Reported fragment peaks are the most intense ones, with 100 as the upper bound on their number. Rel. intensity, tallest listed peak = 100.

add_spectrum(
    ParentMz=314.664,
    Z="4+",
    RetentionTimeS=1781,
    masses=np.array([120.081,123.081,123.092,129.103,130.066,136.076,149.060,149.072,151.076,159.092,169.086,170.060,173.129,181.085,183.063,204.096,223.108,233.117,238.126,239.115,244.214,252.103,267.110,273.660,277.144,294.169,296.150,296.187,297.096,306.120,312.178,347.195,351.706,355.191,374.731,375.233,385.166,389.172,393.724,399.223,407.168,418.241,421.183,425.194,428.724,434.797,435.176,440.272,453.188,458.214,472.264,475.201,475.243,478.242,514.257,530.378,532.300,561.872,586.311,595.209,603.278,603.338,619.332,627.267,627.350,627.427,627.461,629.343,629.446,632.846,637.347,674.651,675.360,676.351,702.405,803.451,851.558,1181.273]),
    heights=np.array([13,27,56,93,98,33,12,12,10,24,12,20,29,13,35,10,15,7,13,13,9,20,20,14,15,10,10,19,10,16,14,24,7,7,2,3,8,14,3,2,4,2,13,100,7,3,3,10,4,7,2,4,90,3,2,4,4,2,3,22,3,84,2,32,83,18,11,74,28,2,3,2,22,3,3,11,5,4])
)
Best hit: HEWTVKHRY - confident, 99%
PTMs: none | Calculated monoisotopic mass: 1254.6258 Da | Bonds covered: 5 of 8 | From protein: Nischarin (NISCH, Q9Y2I1)
Peak labels: a3 425.194, y3 475.243, y4 603.338, imm(Y) 136.076, imm(W) 159.092, b2 267.110, y3^2+ 238.126, a2 239.115, y6 803.451, y5^2+ 351.706, y3-NH3 458.214, b3 453.188, y4-NH3 586.311, b3-H2O 435.176, y5 702.405

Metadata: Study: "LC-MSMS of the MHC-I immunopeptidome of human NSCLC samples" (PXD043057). Derived from Homo sapiens. Conditions of this sample: material: lung tumor tissue; clinical group: non-small cell lung carcinoma; extract: MHC class I immunoprecipitation (W6/32), eluted peptides. The peptides were measured without protease digestion. Which instrument? orbitrap.